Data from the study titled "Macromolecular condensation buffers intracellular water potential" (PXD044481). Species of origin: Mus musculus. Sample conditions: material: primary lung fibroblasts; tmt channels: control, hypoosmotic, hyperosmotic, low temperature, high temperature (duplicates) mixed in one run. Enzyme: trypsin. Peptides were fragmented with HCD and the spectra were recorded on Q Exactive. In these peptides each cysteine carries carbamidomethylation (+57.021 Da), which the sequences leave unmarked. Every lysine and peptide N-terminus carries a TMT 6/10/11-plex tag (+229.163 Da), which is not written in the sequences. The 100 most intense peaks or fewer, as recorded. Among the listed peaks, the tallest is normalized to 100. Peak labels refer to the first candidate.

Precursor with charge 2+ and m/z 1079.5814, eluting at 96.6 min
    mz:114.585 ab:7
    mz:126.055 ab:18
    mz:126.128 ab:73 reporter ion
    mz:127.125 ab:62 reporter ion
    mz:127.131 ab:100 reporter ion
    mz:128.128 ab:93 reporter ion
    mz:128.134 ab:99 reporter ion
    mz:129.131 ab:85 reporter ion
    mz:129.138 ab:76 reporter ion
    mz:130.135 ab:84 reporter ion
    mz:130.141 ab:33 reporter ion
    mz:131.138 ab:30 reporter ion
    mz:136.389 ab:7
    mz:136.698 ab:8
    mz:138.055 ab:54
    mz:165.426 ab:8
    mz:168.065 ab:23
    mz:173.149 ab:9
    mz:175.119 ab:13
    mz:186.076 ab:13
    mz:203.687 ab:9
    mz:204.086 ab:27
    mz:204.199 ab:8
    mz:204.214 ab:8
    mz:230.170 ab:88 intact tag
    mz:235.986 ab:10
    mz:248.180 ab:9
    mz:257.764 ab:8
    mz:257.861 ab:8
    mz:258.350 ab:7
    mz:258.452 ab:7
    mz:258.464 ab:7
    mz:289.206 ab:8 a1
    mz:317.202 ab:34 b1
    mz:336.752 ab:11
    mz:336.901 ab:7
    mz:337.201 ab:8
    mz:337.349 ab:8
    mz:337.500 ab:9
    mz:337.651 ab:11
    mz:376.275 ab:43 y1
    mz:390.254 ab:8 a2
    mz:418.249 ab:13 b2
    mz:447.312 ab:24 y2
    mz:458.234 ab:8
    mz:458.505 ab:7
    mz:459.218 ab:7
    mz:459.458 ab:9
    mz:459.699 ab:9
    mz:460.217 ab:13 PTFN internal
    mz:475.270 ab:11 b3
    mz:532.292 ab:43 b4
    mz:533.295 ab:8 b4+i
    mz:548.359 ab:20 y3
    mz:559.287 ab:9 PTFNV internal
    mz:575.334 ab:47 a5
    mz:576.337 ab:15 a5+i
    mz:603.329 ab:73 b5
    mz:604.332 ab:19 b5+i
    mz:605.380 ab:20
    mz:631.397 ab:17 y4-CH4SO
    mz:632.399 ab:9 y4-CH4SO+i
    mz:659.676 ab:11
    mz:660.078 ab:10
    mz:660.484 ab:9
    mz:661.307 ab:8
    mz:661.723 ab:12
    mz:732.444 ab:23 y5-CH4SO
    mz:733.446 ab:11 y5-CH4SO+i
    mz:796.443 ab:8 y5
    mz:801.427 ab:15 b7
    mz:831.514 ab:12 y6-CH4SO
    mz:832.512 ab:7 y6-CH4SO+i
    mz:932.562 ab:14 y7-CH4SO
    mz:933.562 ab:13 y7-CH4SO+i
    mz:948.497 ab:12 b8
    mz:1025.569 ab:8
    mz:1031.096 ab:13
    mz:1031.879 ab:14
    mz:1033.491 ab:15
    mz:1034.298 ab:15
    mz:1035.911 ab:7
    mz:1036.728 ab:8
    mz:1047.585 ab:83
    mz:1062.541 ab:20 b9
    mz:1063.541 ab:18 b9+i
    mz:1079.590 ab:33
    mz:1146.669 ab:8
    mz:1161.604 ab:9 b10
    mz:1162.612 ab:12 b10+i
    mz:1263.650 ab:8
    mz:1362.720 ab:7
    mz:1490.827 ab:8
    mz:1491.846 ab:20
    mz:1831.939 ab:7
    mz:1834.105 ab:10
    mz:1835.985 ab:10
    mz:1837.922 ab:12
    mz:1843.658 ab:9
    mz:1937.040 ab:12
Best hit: STGGAPTFNVTVTM[Oxidation]TAK as its M+1 isotope
Est. probability: 0.55
Neutral mass: 2157.148 Da (M+1 peak)